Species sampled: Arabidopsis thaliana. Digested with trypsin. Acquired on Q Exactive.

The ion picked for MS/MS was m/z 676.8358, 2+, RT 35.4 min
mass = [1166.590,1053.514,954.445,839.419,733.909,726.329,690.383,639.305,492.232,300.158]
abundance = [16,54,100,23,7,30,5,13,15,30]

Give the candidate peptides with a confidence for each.
GELVDLSFSEEK (0.99)

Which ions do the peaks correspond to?
300.158 is b(3), 492.232 is y(4), 639.305 is y(5), 726.329 is y(6), 839.419 is y(7), 954.445 is y(8), 1053.514 is y(9), 1166.590 is y(10)

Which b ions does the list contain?
b3.

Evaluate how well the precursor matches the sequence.
Calc. m/z 676.8326, error +4.7 ppm.

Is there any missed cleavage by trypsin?
None.